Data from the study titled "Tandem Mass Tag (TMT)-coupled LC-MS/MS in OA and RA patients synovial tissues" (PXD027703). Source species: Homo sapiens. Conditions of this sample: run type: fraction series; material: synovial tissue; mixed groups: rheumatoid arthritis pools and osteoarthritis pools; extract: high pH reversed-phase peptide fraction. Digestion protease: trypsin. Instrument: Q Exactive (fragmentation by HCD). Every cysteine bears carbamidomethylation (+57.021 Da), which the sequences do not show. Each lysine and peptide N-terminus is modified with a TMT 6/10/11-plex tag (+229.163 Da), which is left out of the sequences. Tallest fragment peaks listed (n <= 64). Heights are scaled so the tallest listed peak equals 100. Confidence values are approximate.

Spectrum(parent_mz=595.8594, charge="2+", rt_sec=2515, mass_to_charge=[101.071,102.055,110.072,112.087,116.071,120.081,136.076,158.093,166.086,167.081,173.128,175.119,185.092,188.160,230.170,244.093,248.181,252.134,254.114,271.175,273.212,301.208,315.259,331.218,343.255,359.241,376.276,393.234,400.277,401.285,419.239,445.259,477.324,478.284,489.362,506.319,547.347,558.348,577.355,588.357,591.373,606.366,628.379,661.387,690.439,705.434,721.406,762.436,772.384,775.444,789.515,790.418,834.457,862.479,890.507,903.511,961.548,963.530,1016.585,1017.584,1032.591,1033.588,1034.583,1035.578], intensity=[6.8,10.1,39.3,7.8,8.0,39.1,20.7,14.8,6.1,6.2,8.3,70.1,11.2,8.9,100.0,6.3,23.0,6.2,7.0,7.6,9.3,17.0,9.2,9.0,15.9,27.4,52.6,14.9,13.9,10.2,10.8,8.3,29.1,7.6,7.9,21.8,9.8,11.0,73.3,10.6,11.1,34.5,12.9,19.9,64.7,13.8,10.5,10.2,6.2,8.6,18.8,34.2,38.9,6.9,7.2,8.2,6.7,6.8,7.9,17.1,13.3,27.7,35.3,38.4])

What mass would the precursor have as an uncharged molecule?
Mass (neutral) 1189.704 Da, computed as (m/z − 1.00728) × 2.

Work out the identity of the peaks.
  175.119 y(1)
  401.285 y(3)
  890.507 y(7)
  301.208 b(1)
  400.277 b(2)
  547.347 b(3)
  661.387 b(4)
  790.418 b(5)
  903.511 b(6)
  1016.585 b(7)
  158.093 y(1)-NH3
  271.175 y(2)-NH3
  273.212 a(1)
  762.436 a(5)
  102.055 imm E
  112.087 imm R-NH3
  120.081 imm F
  230.170 tag ion

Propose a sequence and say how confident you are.
AVFNEILR
Estimated confidence: 99%

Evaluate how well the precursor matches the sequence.
The expected m/z is 595.8584, making the error +1.7 ppm.